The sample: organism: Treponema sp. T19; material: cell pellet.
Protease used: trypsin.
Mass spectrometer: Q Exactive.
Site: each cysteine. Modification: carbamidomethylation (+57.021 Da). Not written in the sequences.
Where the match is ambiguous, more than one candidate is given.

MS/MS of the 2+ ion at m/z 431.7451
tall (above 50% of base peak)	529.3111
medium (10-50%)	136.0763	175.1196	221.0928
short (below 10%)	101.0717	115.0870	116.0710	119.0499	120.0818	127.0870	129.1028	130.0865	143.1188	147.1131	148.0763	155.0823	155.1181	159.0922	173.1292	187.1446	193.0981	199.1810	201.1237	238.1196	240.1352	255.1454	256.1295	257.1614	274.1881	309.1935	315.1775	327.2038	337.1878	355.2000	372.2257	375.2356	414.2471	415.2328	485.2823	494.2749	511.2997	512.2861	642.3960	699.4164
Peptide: YGIPGTVR (very strong)
Formula: C39H63N11O11; Theoretical neutral mass: 861.4709 Da; Share of listed intensity explained: 84%; Bonds covered: 6 of 7; Neutral mass: 861.476 Da
Peaks accounted for: 127.09 (internal PG-CO), 136.08 (imm(Y)), 155.08 (internal PG), 173.13 (internal TV-CO), 175.12 (y1), 193.10 (a2), 201.12 (internal TV), 221.09 (b2), 238.12 (internal PGT-H2O), 256.13 (internal PGT), 257.16 (y2-NH3), 274.19 (y2), 355.20 (internal PGTV), 375.24 (y3), 414.25 (y4-H2O), 415.23 (y4-NH3), 511.30 (y5-H2O), 512.29 (y5-NH3), 529.31 (y5), 642.40 (y6), 699.42 (y7)